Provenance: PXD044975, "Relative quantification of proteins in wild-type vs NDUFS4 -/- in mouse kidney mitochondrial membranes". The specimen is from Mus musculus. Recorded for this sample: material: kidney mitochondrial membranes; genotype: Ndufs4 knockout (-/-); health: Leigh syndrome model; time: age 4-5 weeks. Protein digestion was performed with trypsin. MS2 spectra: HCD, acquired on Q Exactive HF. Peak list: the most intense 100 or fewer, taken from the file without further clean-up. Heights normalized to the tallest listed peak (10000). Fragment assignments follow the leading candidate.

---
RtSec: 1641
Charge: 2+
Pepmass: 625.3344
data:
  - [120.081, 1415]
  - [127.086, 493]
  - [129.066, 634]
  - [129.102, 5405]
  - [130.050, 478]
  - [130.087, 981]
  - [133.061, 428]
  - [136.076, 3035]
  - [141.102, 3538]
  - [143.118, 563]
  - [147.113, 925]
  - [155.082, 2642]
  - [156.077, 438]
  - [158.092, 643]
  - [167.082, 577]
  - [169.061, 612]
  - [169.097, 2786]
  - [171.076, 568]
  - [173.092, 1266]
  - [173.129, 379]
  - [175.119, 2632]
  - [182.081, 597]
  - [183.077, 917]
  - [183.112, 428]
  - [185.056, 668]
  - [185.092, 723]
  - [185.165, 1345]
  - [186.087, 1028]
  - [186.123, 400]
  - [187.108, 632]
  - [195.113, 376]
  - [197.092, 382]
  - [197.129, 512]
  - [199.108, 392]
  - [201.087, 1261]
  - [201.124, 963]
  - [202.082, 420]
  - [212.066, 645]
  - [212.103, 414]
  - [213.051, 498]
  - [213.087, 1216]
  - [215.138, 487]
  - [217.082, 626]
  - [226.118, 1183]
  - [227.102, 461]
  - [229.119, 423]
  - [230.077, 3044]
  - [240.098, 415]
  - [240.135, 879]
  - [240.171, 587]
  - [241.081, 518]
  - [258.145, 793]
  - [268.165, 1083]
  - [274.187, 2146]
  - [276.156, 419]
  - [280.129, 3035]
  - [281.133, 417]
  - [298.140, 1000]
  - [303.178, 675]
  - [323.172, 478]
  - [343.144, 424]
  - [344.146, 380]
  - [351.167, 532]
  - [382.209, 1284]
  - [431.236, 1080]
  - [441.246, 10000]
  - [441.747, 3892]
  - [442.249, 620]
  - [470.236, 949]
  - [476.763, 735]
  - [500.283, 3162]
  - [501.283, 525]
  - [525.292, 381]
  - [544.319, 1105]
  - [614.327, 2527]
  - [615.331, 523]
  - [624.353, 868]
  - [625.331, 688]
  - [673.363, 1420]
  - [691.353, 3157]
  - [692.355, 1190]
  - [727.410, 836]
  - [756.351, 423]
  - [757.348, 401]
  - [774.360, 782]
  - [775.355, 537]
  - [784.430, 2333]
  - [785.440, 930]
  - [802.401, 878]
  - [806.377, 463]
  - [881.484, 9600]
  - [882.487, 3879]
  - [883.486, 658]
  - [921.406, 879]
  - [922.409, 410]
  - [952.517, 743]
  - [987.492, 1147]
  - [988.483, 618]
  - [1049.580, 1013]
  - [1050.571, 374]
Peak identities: 175.119 -> y(1)+ | 274.187 -> y(2)+ | 500.283 -> y(4)+ | 614.327 -> y(5)+ | 727.410 -> y(6)+ | 784.430 -> y(7)+ | 881.484 -> y(8)+ | 441.246 -> y(8)++ | 952.517 -> y(9)+ | 476.763 -> y(9)++ | 1049.580 -> y(10)+ | 525.292 -> y(10)++ | 201.087 -> b(2)+ | 298.140 -> b(3)+ | 158.092 -> y(1)-NH3+ | 183.077 -> b(2)-H2O+ | 280.129 -> b(3)-H2O+ | 351.167 -> b(4)-H2O+ | 173.092 -> a(2)+ | 625.331 -> parent++ | 226.118 -> internal APG | 240.135 -> internal APA | 268.165 -> internal PGI | 323.172 -> internal PAPG | 382.209 -> internal PGIN | 281.133 -> b(3)-H2O+ iso1 | 441.747 -> y(8)++ iso1 | 442.249 -> y(8)++ iso2 | 501.283 -> y(4)+ iso1 | 615.331 -> y(5)+ iso1 | 785.440 -> y(7)+ iso1 | 882.487 -> y(8)+ iso1 | 883.486 -> y(8)+ iso2
Proposed peptide: EAPAPGINPEVR (probable)
Chemical formula: C54H88N16O18
Error: +6.4 ppm
Share of listed intensity explained: 49%
Bonds covered: 9 of 11
From protein: Methylcrotonoyl-CoA carboxylase subunit alpha, mitochondrial (Mccc1, Q99MR8)
Position in protein: 284-295
Precursor neutral mass: 1248.654 Da
Specificity: one end was not made by the enzyme
Order taken from the database: E1-A2, P9-E10